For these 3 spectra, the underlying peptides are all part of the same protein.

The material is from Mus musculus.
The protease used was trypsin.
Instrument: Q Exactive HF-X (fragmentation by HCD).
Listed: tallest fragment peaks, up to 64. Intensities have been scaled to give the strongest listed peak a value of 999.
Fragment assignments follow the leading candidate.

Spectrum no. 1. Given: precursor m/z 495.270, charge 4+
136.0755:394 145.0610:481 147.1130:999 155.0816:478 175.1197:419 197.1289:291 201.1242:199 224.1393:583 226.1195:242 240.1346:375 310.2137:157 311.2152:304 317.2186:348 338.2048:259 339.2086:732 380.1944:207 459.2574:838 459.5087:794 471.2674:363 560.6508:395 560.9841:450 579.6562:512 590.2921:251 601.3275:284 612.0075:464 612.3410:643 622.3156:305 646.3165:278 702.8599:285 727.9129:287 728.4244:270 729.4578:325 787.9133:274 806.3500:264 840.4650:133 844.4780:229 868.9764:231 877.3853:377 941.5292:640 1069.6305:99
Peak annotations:
- y1, 147.11
- y18^4, 459.26
- y18^4 iso1, 459.51
- y18^3 iso1, 612.34
- y9, 941.53
- y17^3, 579.66
- b2, 145.06
- y18^3, 612.01
- y16^3 iso1, 560.98
- y16^3, 560.65
- y9^2, 471.27
- y3, 317.22
- y7, 729.46
- y14^2, 727.91
- y17^2, 868.98
- y8, 844.48
- int(PGPQ), 380.19
- y16^2, 840.47
- y10, 1069.63
Likeliest peptide: GSPGPQGAKEKPDGELLGIK, 99%

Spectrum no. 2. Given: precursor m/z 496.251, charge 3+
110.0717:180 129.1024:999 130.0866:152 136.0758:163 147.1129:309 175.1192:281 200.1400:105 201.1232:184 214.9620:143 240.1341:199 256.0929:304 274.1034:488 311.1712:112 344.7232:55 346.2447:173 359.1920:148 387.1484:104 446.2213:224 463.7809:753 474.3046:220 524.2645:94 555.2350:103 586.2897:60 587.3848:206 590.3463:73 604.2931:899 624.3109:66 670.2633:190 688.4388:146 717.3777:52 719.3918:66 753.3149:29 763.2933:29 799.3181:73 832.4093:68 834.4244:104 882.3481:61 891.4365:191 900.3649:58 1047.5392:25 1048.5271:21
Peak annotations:
- y1-H2O, 129.10
- y1, 147.11
- y4, 474.30
- y5, 587.38
- b2, 240.13
- b6, 670.26
- y3, 346.24
- y1-NH3, 130.09
- y6, 688.44
- b3, 311.17
- b5, 555.24
- y9^2, 524.26
- b7, 799.32
- y11^2, 624.31
- b8-H2O, 882.35
- b8, 900.36
- y6^2, 344.72
- y9, 1047.54
Likeliest peptide: [-17.0265]-QKAEDDETLQAKK, 99%

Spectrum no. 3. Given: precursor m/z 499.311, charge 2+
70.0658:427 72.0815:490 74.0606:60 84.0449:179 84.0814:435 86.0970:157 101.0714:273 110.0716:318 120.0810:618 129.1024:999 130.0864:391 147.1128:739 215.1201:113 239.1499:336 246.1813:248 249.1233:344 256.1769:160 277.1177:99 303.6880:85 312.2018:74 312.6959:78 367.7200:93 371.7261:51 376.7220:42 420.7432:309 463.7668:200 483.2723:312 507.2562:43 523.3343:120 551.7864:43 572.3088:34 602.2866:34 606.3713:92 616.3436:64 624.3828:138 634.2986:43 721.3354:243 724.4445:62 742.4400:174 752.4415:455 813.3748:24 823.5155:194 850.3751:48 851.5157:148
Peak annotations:
- y1-H2O, 129.10
- y1, 147.11
- imm(V), 72.08
- b7, 752.44
- imm(K-NH3), 84.08
- imm(P), 70.07
- y1-NH3, 130.09
- b2-NH3, 239.15
- imm(Q), 101.07
- y2, 246.18
- a8, 823.52
- imm(Q-NH3), 84.04
- y7, 742.44
- b2, 256.18
- b8, 851.52
- b6, 624.38
- b5, 523.33
- b7-H2O^2, 367.72
- b6-H2O, 606.37
- b6-H2O^2, 303.69
- b6^2, 312.70
- a7, 724.44
- imm(T), 74.06
- y7^2, 371.73
- b7^2, 376.72
Likeliest peptide: VRPVATQVK, 99%

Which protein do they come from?
Treacle protein (Tcof1, O08784).

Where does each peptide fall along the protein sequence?
QKAEDDETLQAKK (63-75), VRPVATQVK (513-521), GSPGPQGAKEKPDGELLGIK (1241-1260).

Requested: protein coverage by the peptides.
The peptides include 42 of the 1320 residues of the protein (3%).